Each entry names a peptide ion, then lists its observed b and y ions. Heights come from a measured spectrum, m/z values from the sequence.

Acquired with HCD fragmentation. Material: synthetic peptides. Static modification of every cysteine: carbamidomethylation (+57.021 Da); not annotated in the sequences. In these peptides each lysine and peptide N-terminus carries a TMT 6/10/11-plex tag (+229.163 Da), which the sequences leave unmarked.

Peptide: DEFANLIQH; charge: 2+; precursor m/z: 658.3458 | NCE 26
156.08 60 y1+
284.14 22 y2+
345.20 2 b1+
397.22 7 y3+
474.24 4 b2+
510.30 2 y4+
621.31 7 b3+
624.35 1 y5+
692.35 12 b4+
806.39 53 b5+
842.45 1 y7+
919.47 85 b6+
971.49 1 y8+
1032.56 100 b7+
1160.61 71 b8+

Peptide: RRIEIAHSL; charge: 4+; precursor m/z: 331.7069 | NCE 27
110.07 100 imm. H
132.10 18 y1+
181.46 3 b2+++
219.13 19 y2+
262.17 15 b4+++
271.69 3 b2++
299.87 5 b5+++
323.54 17 b6+++
328.23 1 b3++
356.19 1 y3+
369.23 26 b7+++
392.75 37 b4++
398.24 28 b8+++
427.23 1 y4+
449.30 26 b5++
484.81 96 b6++
553.34 7 b7++

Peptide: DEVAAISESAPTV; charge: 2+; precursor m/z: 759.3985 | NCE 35
219.13 28 y2+
316.19 100 y3+
345.20 7 b1+
387.22 4 y4+
474.24 14 b2+
573.31 21 b3+
644.35 37 b4+
715.38 85 b5+
828.47 53 b6+
915.50 12 b7+
1044.56 11 y11+
1131.57 18 b9+
1202.61 6 b10+

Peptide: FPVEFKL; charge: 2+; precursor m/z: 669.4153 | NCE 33
377.24 100 b1+
474.29 2 b2+
481.30 6 y6++
489.36 7 y2+
573.36 5 b3+
603.87 12 b6++
636.43 15 y3+
702.40 9 b4+
765.47 10 y4+
849.47 3 b5+
864.54 3 y5+
961.59 70 y6+

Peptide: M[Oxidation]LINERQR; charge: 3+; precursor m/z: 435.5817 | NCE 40
175.12 100 y1+
230.14 42 y3++
294.66 10 y4++
303.18 51 y2+
351.69 8 y5++
377.21 65 b1+
408.23 22 y6++
459.28 8 y3+
464.77 35 y7++
490.29 20 b2+
588.32 4 y4+
702.36 12 y5+
815.45 7 y6+
928.53 10 y7+

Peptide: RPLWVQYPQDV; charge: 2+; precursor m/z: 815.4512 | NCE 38
118.09 7 y1+
361.17 11 y3+
386.27 28 b1+
458.22 56 y4+
483.32 4 b2+
505.31 100 b6++
586.84 37 b7++
596.41 6 b3+
621.29 10 y5+
635.37 12 b8++
699.40 11 b9++
756.91 22 b10++
782.49 15 b4+
881.56 18 b5+
1009.61 53 b6+
1172.68 25 b7+

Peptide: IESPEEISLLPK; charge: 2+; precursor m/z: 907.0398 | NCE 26
343.25 13 b1+
376.28 3 y1+
472.30 18 b2+
473.33 100 y2+
559.33 19 b3+
586.41 15 y3+
699.50 4 y4+
785.42 4 b5+
786.53 9 y5+
899.61 3 y6+
914.47 5 b6+
1027.55 6 b7+
1114.58 3 b8+
1227.67 7 b9+
1254.75 6 y9+
1340.75 24 b10+
1341.78 14 y10+
1470.83 3 y11+

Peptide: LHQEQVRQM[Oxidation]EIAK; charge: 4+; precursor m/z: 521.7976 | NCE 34
240.66 15 b2++
304.69 22 b3++
343.25 44 b1+
369.21 15 b4++
374.22 4 b7+++
376.28 46 y1+
416.91 10 b8+++
433.24 9 b5++
447.31 100 y2+
465.92 8 b9+++
480.31 51 b2+
508.93 3 b10+++
560.40 19 y3+
560.82 10 y7++
581.31 3 y12+++
608.37 4 b3+
610.36 7 y8++
624.85 11 b8++
674.38 9 y9++
689.44 3 y4+
698.37 9 b9++
737.41 4 b4+
738.91 4 y10++
762.89 11 b10++

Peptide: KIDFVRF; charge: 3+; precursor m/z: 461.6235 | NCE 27
166.09 9 y1+
294.22 13 b1++
350.76 6 b2++
408.27 100 b3++
421.26 5 y3+
481.81 32 b4++
531.34 25 b5++
568.32 26 y4+
683.35 3 y5+
796.44 3 y6+

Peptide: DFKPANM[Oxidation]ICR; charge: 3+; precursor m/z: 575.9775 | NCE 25
175.12 53 y1+
345.20 50 b1+
425.27 100 b3++
439.20 6 y7++
473.79 6 b4++
492.27 8 b2+
509.31 20 b5++
566.33 31 b6++
617.83 13 y8++
639.85 32 b7++
691.37 79 y9++
696.39 53 b8++
776.41 49 b9++
877.40 33 y7+

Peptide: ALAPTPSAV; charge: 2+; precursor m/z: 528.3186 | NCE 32
118.09 5 y1+
189.12 12 y2+
276.16 4 y3+
301.21 5 b1+
373.21 31 y4+
414.29 13 b2+
485.33 63 b3+
582.38 5 b4+
683.43 100 b5+
867.51 8 b7+
938.55 3 b8+

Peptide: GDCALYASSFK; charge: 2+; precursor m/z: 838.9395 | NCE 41
287.19 15 b1+
376.28 40 y1+
402.22 76 b2+
523.34 17 y2+
562.25 70 b3+
610.38 15 y3+
633.29 100 b4+
697.41 18 y4+
746.37 73 b5+
768.45 15 y5+
909.43 37 b6+
931.51 13 y6+
980.47 15 b7+
1044.59 3 y7+
1067.50 7 b8+
1115.63 2 y8+
1154.53 2 b9+

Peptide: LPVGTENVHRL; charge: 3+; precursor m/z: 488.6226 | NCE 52
213.13 2 y3++
288.20 7 y2+
343.25 100 b1+
425.26 8 y3+
440.31 8 b2+
524.33 3 y4+
539.38 6 b3+
596.40 5 b4+
638.37 2 y5+

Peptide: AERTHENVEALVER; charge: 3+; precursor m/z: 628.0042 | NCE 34
175.12 85 y1+
293.68 13 b3++
294.18 2 y5++
301.21 3 b1+
304.16 4 y2+
344.20 6 b4++
403.23 5 y3+
412.73 11 b5++
430.25 7 b2+
477.25 22 b6++
516.31 7 y4+
534.28 25 b7++
583.81 13 b8++
587.35 29 y5+
598.31 5 y10++
648.33 63 b9++
648.83 37 y11++
683.85 100 b10++
716.39 19 y6+
726.88 17 y12++
740.39 70 b11++
789.93 23 b12++
791.40 3 y13++
815.46 12 y7+
824.46 2 b5+
854.45 32 b13++
929.51 19 y8+
1058.55 10 y9+
1195.61 5 y10+
1296.65 3 y11+